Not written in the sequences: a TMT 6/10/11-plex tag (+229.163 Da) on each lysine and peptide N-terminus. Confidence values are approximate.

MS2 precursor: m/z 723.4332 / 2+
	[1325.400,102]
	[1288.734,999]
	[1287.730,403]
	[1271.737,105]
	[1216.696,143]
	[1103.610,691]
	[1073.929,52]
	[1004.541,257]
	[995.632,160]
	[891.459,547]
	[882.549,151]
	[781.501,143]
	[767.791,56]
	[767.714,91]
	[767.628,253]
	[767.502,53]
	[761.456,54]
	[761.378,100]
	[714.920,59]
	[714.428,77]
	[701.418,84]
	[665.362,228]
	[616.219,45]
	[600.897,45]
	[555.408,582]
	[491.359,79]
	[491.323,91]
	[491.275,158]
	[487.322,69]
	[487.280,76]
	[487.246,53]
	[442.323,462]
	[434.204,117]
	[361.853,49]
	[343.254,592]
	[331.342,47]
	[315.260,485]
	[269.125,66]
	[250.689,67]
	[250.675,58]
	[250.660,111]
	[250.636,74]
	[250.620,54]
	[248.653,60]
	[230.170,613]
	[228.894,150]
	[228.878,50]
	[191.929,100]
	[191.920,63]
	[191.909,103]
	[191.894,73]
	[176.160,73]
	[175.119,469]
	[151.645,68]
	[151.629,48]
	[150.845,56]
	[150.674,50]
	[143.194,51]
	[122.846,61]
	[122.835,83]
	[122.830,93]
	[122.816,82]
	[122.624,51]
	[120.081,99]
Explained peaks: 175.119 (y(1) +R) | 665.362 (y(5)) | 891.459 (y(7) +PE) | 1004.541 (y(8) +L) | 1103.610 (y(9) +V) | 343.254 (b(1) +I) | 442.323 (b(2) +V) | 555.408 (b(3) +L) | 781.501 (b(5) +PE) | 882.549 (b(6) +T) | 995.632 (b(7) +L) | 1271.737 (b(9) +FE) | 434.204 (y(3)-NH3) | 315.260 (a(1)) | 714.428 (parent-H2O²⁺) | 714.920 (parent-NH3²⁺) | 120.081 (imm F) | 230.170 (tag ion)
First choice: IVLPETLFER
How sure: low
Also possible: LVLPETLFER [low]
Observed mass: 1444.852 Da

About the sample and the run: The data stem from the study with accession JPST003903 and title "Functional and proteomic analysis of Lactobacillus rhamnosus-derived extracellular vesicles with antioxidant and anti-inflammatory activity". Organism of origin: Lacticaseibacillus rhamnosus. Sample conditions: strain: BS-Pro-8 (KCTC 15876BP); material: bacterial vesicles (extracellular vesicles and cell-derived vesicles, pooled); method: TMT 6-plex, nano-LC C18, Orbitrap Exploris 480; tmt channels: extracellular vesicles and cell-derived vesicles. Peptides were produced with trypsin as the protease. Precursor fragmentation: HCD.